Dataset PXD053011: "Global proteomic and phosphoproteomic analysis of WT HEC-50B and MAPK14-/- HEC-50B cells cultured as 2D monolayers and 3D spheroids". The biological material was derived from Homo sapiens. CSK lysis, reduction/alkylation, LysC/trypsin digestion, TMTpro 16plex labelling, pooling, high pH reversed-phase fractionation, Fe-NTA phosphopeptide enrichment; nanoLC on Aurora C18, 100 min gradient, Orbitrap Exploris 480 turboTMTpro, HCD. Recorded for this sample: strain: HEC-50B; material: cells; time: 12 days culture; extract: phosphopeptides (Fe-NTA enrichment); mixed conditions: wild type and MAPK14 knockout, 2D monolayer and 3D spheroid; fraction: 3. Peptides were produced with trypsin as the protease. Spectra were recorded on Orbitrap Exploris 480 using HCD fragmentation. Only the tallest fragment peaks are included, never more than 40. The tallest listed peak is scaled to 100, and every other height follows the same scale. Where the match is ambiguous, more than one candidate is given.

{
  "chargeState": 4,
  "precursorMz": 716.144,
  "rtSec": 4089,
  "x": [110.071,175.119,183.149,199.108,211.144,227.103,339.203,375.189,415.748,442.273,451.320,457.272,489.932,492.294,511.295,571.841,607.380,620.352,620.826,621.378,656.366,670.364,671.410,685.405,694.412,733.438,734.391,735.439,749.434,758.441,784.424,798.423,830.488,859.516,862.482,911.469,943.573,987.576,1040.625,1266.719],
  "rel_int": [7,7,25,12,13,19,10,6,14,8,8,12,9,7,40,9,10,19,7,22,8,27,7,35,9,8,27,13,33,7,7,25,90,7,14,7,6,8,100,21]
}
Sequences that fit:
#1 [TMTpro]-HS[Phospho]PAPRPLVQQPEPLPIQVAFR, 99%
Molecular formula: C122[13C]7H207N34[15N]2O35P; Calculated mass: 2860.5438 Da; Share of listed intensity explained: 86%; Bonds covered: 12 of 21; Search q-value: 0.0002; Taxon: Homo sapiens; Neutral mass: 2860.547 Da; Order taken from the database: S2-L8, P12-E13, V19-F21
Explained peaks:
1040.625 → y9
830.488 → y7
511.295 → b2-H3PO4
685.405 → b10-H3PO4^2
749.434 → b11-H3PO4^2
734.391 → b10^2
670.364 → b9^2
183.149 → PL-CO internal
798.423 → b11^2
621.378 → b9-H3PO4^2
1266.719 → y11
227.103 → PE internal
620.352 → y5
862.482 → b13-H3PO4^2
415.748 → y7^2
211.144 → PL internal
199.108 → PE-CO internal
339.203 → PIQ internal
489.932 → b10^3
571.841 → b8-H3PO4^2
442.273 → b1
733.438 → y6
911.469 → b13^2
110.071 → immonium H
620.826 → b8^2
492.294 → y4
175.119 → y1
943.573 → y8